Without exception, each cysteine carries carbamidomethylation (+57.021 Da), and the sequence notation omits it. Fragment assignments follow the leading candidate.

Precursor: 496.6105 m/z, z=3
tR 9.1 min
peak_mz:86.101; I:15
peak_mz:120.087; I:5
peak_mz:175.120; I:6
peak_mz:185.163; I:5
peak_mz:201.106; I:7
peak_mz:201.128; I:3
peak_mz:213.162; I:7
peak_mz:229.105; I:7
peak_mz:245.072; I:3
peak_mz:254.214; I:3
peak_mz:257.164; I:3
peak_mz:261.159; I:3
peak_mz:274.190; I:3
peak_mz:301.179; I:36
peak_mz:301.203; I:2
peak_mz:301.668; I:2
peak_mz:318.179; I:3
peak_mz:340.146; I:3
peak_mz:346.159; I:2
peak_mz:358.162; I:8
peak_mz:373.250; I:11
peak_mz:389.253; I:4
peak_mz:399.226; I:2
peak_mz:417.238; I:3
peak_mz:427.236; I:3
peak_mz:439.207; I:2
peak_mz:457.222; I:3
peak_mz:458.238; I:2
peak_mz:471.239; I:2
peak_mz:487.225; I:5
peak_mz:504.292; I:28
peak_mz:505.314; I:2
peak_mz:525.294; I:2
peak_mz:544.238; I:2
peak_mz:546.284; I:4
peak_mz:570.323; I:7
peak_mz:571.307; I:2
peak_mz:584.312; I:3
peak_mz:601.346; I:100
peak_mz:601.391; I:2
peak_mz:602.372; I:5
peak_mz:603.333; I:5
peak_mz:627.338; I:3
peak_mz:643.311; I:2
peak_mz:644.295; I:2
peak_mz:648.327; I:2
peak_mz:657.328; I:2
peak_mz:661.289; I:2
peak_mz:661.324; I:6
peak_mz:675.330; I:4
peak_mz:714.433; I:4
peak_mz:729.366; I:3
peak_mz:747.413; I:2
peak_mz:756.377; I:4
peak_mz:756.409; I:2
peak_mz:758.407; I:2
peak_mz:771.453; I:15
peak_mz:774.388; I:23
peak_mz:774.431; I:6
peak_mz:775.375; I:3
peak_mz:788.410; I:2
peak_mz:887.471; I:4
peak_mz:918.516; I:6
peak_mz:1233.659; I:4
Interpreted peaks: y1 +R = 175.120; y2 +V = 274.190; y3 +V = 373.250; y4 +M = 504.292; y5 +P = 601.346; y5^2 = 301.179; y6 +L = 714.433; y7 +G = 771.453; y8 +F = 918.516; b2 +VL = 213.162; b4 +ED = 457.222; b5 +I = 570.323; b7 +FG = 774.388; b8 +L = 887.471; y2-NH3 = 257.164; y5-NH3 = 584.312; a2 = 185.163; internal IF = 261.159; internal IFG = 318.179; internal LED-H2O = 340.146; internal LED = 358.162; internal PMVV = 427.236
Assignment: VLEDIFGLPMVVR
Match probability: 99%
Other contenders: none in contention
Modifications: none
Elemental formula: C69H114N16O18S
Calculated mass: 1486.8218 Da
Protein's organism: Helicobacter pylori
Neutral mass: 1486.810 Da
Order not fixed by the main ion series: V1-L2, E3-D4

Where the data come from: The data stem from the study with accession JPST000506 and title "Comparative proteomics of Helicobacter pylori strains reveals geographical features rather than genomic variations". Sample details: organism: Helicobacter pylori. Enzyme: trypsin.